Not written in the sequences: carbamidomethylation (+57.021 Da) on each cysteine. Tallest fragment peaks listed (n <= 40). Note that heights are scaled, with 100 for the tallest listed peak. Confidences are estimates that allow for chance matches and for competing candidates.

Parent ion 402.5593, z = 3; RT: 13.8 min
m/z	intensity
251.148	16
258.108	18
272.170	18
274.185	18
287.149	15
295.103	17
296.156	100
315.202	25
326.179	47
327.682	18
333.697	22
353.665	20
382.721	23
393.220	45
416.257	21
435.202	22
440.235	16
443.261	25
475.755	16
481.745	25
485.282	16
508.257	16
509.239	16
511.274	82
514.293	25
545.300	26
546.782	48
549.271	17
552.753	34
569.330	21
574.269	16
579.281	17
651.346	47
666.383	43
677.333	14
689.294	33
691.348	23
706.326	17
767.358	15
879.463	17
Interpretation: LAAADIHAAGPAK
Confidence: 99%
Elemental formula: C53H88N16O16
Calculated monoisotopic mass: 1204.6564 Da
Mass error: -0.3 ppm
Intensity explained: 40%
Cleavages seen: 9 of 12
Protein: Zinc finger/thioredoxin putative domain-containing protein (MXAN_5813, Q1D073)
Protein positions: 386-398
Protein's organism: Myxococcus xanthus
Measured neutral mass: 1204.656 Da
Cleavage: one end was not made by the enzyme
Order not fixed by the main ion series: A9-G10, P11-K13
Peaks accounted for:
y11++ 511.274
y12++ 546.782
y7++ 326.179
y7+ 651.346
internal-IHAA 393.220
y6+ 514.293
y3+ 315.202
y5+ 443.261
y8++ 382.721
internal-AAD 258.108
y9+ 879.463
y9++ 440.235
y10++ 475.755

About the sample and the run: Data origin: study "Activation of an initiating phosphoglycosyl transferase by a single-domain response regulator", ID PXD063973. Organism of origin: Myxococcus xanthus DK 1622. Sample conditions: strain: DK1622 background; material: cells. The digesting enzyme was trypsin. MS instrument: Orbitrap Exploris 480 | fragmentation: HCD.